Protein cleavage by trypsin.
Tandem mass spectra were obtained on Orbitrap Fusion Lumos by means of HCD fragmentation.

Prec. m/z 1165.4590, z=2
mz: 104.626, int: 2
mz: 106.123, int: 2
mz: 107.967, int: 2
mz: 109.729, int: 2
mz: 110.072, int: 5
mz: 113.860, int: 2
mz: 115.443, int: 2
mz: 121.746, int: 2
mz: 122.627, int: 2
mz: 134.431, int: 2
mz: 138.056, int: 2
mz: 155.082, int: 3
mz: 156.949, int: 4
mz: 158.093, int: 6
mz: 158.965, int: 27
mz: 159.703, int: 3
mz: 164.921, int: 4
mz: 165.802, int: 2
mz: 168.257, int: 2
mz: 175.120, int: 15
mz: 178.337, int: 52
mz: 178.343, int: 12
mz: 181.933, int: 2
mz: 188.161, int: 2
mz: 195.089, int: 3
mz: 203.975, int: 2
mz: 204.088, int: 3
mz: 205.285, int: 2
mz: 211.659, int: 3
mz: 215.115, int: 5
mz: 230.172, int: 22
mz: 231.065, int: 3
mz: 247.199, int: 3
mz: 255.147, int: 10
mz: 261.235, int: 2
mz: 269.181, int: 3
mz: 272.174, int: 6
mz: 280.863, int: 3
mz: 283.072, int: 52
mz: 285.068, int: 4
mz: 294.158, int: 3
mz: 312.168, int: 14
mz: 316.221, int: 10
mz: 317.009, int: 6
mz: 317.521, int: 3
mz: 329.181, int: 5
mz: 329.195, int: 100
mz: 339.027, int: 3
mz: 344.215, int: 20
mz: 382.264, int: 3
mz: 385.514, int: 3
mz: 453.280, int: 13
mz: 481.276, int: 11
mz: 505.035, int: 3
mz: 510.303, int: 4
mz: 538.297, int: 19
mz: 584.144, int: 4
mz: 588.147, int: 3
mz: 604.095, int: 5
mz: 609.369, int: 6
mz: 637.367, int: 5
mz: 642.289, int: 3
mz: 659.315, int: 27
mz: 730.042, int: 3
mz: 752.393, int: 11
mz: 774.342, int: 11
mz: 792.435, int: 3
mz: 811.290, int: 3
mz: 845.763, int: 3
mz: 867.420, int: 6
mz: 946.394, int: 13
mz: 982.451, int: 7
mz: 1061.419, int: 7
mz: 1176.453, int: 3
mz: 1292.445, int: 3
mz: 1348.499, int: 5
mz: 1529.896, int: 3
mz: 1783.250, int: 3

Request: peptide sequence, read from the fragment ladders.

The neutral mass of the precursor (m/z 1165.4590, 2+) is 2328.903 Da.

y series, read from the C-terminus, starting from water plus a proton (19.018):
y1 175.120: +156.102 = R
y2 272.174: +97.054 = P
y3 329.195: +57.021 = G
y? 659.315: +330.120 = a gap of unknown composition
y? 774.342: +115.027 = D
y? 946.394: +172.052 = tentatively D + G, order unknown
y? 1061.419: +115.025 = D
y? 1176.453: +115.034 = D
y? 1348.499: +172.046 = tentatively D + G, order unknown
Going from the last y ion to the whole peptide (MH+): 981.41 = a gap of unknown composition

b series, N-terminal end first, starting from the mass of a proton (1.007):
b1 344.215: +343.208 = N with the terminal +229.16
b2 481.276: +137.061 = H
b3 538.297: +57.021 = G
b4 637.367: +99.070 = V
b5 752.393: +115.026 = D
b6 867.420: +115.027 = D
b7 982.451: +115.031 = D

Reading, N- to C-terminus: [TMT6plex]-NHGVDDD[172.046 Da]DD[172.052 Da]D[330.120 Da]GPR (unresolved stretches are given as masses).

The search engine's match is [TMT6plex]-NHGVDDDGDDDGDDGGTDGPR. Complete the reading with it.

172.046: GD, 172.048 by calculation
172.052: GD, 172.048 by calculation
330.120: GGTD, 330.118 by calculation
The peptide's calculated mass is 2328.917 Da.

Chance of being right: 90%
Labelled peaks: 329.195 [y3]; 659.315 [y7]; 230.172 [whole tag]; 344.215 [b1]; 538.297 [b3]; 175.120 [y1]; 312.168 [y3-NH3]; 946.394 [y10]; 453.280 [a2]; 774.342 [y8]; 481.276 [b2]; 752.393 [b5]; 255.147 [y2-NH3]; 316.221 [a1]; 982.451 [b7]; 1061.419 [y11]; 272.174 [y2]; 158.093 [y1-NH3]; 867.420 [b6]; 609.369 [a4]; 110.072 [imm H]; 1348.499 [y14]; 637.367 [b4]; 510.303 [a3]; 1176.453 [y12]; 155.082 [internal-GP]; 195.089 [internal-HG]; 642.289 [y7-NH3]; 294.158 [internal-HGV]; 231.065 [internal-DD]